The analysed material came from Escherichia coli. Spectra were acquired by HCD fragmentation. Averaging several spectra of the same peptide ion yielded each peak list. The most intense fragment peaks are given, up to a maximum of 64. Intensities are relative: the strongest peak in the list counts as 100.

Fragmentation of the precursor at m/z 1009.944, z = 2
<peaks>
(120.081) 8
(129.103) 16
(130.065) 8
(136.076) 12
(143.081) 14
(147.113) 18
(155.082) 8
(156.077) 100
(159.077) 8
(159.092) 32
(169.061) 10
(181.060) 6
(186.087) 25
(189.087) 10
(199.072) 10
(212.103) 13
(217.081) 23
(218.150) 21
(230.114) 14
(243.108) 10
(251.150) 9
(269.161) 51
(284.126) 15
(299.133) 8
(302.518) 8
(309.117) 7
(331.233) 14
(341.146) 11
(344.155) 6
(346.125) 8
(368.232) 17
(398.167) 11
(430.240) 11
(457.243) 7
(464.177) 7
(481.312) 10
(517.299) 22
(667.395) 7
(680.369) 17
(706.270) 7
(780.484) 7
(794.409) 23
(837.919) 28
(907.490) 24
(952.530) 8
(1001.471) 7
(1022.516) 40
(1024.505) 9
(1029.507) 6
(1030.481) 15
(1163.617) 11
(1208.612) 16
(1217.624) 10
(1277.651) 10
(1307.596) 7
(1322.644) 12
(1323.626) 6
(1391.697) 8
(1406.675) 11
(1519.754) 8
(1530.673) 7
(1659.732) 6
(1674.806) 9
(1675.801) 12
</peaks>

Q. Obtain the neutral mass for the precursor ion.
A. By the relation M = (m/z − 1.00728) × 2, M is 2017.873 Da.

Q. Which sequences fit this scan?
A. AASEEYN(mmts)WDLNYGEIAK
Match confidence: 0.99

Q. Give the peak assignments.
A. [(129.10, "y1-H2O"), (136.08, "immonium Y"), (143.08, "b2"), (147.11, "y1"), (159.09, "immonium W"), (212.10, "b3-H2O"), (218.15, "y2"), (230.11, "b3"), (331.23, "y3"), (341.15, "b4-H2O"), (346.13, "int(SEE)"), (464.18, "int(NYGE)"), (517.30, "y5"), (680.37, "y6"), (794.41, "y7"), (907.49, "y8"), (1022.52, "y9")]

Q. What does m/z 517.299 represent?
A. m/z 517.299 is labelled y5, which refers to the last 5 residues (GEIAK), charge 1+.